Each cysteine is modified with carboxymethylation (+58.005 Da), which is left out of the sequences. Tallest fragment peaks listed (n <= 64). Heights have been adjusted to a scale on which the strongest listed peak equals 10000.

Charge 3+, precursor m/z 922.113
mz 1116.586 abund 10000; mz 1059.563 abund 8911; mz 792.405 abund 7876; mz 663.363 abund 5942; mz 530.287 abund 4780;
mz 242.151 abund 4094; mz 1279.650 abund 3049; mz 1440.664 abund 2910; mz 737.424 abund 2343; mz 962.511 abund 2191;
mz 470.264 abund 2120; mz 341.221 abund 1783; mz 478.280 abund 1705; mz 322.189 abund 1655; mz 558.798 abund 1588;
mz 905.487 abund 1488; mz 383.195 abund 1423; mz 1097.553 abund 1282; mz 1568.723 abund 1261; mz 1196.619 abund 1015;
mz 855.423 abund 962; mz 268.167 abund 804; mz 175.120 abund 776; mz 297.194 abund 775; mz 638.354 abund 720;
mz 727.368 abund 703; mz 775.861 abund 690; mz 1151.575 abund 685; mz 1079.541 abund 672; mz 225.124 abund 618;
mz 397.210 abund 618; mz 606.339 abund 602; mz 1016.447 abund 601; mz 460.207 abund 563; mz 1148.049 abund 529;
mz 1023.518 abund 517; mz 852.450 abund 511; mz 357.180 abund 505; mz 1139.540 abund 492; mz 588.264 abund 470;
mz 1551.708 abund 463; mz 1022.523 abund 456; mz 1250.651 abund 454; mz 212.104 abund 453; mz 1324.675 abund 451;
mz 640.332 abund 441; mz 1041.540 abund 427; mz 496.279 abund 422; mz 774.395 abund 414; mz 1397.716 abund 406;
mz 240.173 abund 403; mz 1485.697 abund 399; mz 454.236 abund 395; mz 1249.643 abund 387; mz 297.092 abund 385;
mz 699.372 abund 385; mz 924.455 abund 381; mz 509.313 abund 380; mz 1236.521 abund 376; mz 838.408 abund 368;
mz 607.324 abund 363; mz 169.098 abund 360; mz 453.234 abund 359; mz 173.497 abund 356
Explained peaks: 175.120 y1 +R | 322.189 y2 +F | 478.280 y4 +GV | 606.339 y5 +Q | 663.363 y6 +G | 792.405 y7 +E | 905.487 y8 +I | 962.511 y9 +G | 1059.563 y10 +P | 530.287 y10++ | 1116.586 y11 +G | 558.798 y11++ | 1279.650 y12 +Y | 640.332 y12++ | 1440.664 y13 +C | 1568.723 y14 +Q | 1148.049 y22++ | 242.151 b2 +LQ | 341.221 b3 +V | 470.264 b4 +E | 638.354 b6 +PA | 737.424 b7 +V | 852.450 b8 +D | 1097.553 b11 +TSG | 1196.619 b12 +V | 1324.675 b13 +Q | 1485.697 b14 +C | 774.395 y7-H2O | 1551.708 y14-NH3 | 775.861 y14-H2O++ | 1139.540 y22-NH3++ | 225.124 b2-NH3 | 453.234 b4-NH3 | 1022.523 b10-H2O | 1079.541 b11-H2O | 169.098 PA internal | 212.104 GPG internal | 268.167 PAV internal | 357.180 QVE internal | 383.195 PAVD internal | 397.210 VEPA internal | 1023.518 b10-H2O M+1
Interpretation: LQVEPAVDTSGVQCYGPGIEGQGVFR
Match confidence: 0.99
Elemental formula: C120H186N32O41S
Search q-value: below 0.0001
Species: Mus musculus

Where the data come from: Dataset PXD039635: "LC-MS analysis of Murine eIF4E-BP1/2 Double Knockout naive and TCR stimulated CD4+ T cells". Species: Mus musculus. Recorded for this sample: material: CD4+ T cells. The protease here was trypsin. The mass spectrometer used for acquisition was Orbitrap Fusion.